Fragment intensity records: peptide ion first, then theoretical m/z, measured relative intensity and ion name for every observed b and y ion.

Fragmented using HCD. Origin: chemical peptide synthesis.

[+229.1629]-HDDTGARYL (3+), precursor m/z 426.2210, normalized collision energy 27
132.102 4 y1
184.118 12 b1++
241.632 22 b2++
261.655 1 y4++
295.165 3 y2
299.145 100 b3++
349.669 19 b4++
367.229 23 b1
378.180 7 b5++
451.266 7 y3
482.256 11 b2
491.749 4 b7++
522.303 14 y4
573.281 4 b8++
579.325 70 y5
597.283 18 b3
680.373 27 y6
698.331 2 b4
795.400 8 y7
910.427 2 y8

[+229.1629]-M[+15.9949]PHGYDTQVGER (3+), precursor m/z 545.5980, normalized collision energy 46
175.119 100 y1
304.162 7 y2
306.162 30 b3++
334.673 17 b4++
361.183 36 y3
377.206 58 b1
416.205 4 b5++
460.251 39 y4
473.718 12 b6++
588.310 20 y5
689.358 76 y6
804.385 35 y7
967.448 15 y8
1024.469 42 y9

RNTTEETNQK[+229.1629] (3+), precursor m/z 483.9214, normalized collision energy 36
252.671 5 y2++
271.151 12 b2
372.199 14 b3
376.276 100 y1
473.247 35 b4
504.334 50 y2
602.289 66 b5
618.377 27 y3
719.425 4 y4
731.332 55 b6
832.380 15 b7
946.422 5 b8

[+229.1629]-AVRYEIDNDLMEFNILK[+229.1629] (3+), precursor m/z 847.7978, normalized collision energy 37
278.692 2 b3++
301.207 5 b1
376.276 53 y1
400.276 2 b2
424.745 6 b5++
481.287 2 b6++
489.360 42 y2
538.801 32 b7++
595.822 5 b8++
602.444 16 y3
653.335 100 b9++
709.878 31 b10++
716.487 17 y4
775.398 19 b11++
839.919 36 b12++
848.483 55 b5
863.555 14 y5
913.453 6 b13++
970.475 13 b14++
992.598 11 y6
1076.594 8 b7
1123.638 8 y7
1236.722 3 y8
1305.664 15 b9
1351.749 3 y9
1418.748 4 b10
1465.792 4 y10
1678.831 4 b12

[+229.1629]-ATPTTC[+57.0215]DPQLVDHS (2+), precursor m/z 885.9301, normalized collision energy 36
243.109 38 y2
301.207 23 b1
358.136 28 y3
402.255 46 b2
457.204 12 y4
570.288 9 y5
600.355 13 b4
701.403 12 b5
795.400 31 y7
833.409 7 b13++
861.434 10 b6
976.461 100 b7
1073.513 1 b8
1201.572 13 b9
1314.656 5 b10
1369.605 2 y12
1413.724 2 b11
1528.751 3 b12

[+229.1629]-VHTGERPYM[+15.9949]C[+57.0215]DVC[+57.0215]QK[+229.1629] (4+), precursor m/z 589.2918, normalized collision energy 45
233.652 18 b2++
284.176 6 b3++
303.842 2 b6+++
312.687 4 b4++
329.239 57 b1
332.686 2 y3++
376.276 100 y1
377.208 3 b5++
390.547 8 b8+++
439.559 7 b9+++
455.259 22 b6++
466.298 29 b2
503.785 5 b7++
504.334 60 y2
567.345 5 b3
585.317 37 b8++
624.367 3 b4
658.835 10 b9++
664.365 58 y3
753.409 11 b5
796.363 14 b11++
909.510 2 b6

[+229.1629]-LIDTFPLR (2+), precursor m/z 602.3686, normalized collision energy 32
175.119 30 y1
343.254 15 b1
385.256 6 y3
456.338 9 b2
532.324 3 y4
571.365 82 b3
633.372 100 y5
672.413 22 b4
748.399 14 y6
819.481 53 b5
861.483 27 y7
916.534 7 b6
1029.618 21 b7

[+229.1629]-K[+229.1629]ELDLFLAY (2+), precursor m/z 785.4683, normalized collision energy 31
182.081 4 y1
253.118 4 y2
472.794 45 b4++
529.337 37 b5++
602.871 100 b6++
659.413 80 b7++
694.931 46 b8++
716.471 1 b2
829.555 1 b3
944.582 8 b4
1057.666 7 b5
1204.734 10 b6
1317.818 3 b7

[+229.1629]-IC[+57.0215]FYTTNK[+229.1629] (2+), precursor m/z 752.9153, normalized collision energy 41
343.254 97 b1
376.276 55 y1
490.319 53 y2
503.285 100 b2
591.366 52 y3
650.353 72 b3
692.414 60 y4
813.417 55 b4
855.477 42 y5
914.464 33 b5
1002.546 23 y6
1015.512 11 b6
1129.555 11 b7
1162.576 36 y7